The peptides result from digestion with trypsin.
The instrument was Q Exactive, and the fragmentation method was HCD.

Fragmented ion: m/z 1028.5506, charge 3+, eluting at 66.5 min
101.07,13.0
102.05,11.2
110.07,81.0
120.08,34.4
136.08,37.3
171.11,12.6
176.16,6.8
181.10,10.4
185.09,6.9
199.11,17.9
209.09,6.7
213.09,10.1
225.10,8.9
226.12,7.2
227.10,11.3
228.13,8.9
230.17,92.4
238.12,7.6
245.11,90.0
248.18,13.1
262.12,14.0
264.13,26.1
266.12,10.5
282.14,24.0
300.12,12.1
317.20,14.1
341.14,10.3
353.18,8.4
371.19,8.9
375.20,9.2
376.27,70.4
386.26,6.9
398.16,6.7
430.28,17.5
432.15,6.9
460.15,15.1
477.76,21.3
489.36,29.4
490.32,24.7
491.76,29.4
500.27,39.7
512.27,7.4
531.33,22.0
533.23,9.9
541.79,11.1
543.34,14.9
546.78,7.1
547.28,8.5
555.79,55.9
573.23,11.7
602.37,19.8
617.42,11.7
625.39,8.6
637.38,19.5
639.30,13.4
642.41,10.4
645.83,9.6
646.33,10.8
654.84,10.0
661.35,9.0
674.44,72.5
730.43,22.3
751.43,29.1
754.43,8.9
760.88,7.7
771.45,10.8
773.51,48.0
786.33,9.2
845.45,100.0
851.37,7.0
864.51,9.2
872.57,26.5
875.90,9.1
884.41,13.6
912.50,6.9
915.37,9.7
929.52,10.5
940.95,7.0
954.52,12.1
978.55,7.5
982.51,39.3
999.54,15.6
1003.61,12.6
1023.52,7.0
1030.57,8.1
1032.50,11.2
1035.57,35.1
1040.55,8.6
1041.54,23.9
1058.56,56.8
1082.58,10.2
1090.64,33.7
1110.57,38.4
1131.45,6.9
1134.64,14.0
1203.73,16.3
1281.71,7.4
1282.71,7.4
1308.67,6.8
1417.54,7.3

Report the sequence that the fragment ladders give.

Precursor m/z = 1028.5506, charge = 3+, neutral mass = 3082.630 Da.

Reading the y ions from the C-terminus, with water plus a proton (19.018) as the start:
y1 376.27: +357.25 = K(+229.16)
y2 489.36: +113.09 = L/I
y3 617.42: +128.06 = Q
y4 674.44: +57.02 = G
y5 773.51: +99.07 = V
y6 872.57: +99.06 = V
y7 1003.61: +131.04 = M
y8 1090.64: +87.03 = S
y9 1203.73: +113.09 = L/I
Whole peptide (MH+) minus the last y ion: 1879.91 = residues not identified by this step

Stepping through the b ions from the N-terminus, beginning from a proton (1.007):
b1 317.20: +316.19 = S with the terminal +229.16
b2 430.28: +113.08 = L/I
b3 531.33: +101.05 = T
b4 602.37: +71.04 = A
b5 730.43: +128.06 = Q
b6 845.45: +115.02 = D
b7 982.51: +137.06 = H
b8 1110.57: +128.06 = Q
b10 1308.67: +198.10 = maybe P + T; order not shown

The complement of y 1203.73 lies 572.24 from b 1308.67: residues not identified by this step

So far the sequence reads (tmt)-SLTAQDHQ<gap 198.10><gap 572.24>LSMVVGQLK(tmt), with masses in place of the unread parts. Read L as L or I.

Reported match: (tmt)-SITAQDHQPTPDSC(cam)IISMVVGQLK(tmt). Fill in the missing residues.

Gap 198.10 -> PT (198.100)
Gap 572.24 -> PDSC(cam)I (572.226)
The whole peptide comes to 3082.620 Da, against 3082.630 measured.

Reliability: confident, 99%
Annotation:
101.07  Imm-Q
110.07  Imm-H
171.11  int PT-CO
181.10  int PT-H2O
185.09  int PD-CO
199.11  int PT
213.09  int PD
226.12  int QP
230.17  intact tag
266.12  int HQ
300.12  int PDS
317.20  b1
376.27  y1
430.28  b2
460.15  int PDSC(cam)
489.36  y2
491.76  b7 2+
531.33  b3
546.78  b8-H2O 2+
547.28  b8-H2O 2+ M+1
555.79  b8 2+
573.23  int PDSC(cam)I
602.37  b4
617.42  y3
645.83  b10-H2O 2+
646.33  b10-NH3 2+
654.84  b10 2+
674.44  y4
730.43  b5
760.88  b12 2+
773.51  y5
845.45  b6
872.57  y6
875.90  b14-NH3 2+
884.41  b14 2+
940.95  b15 2+
954.52  a7
982.51  b7
1003.61  y7
1032.50  b17-NH3 2+
1082.58  a8
1090.64  y8
1110.57  b8
1203.73  y9
1308.67  b10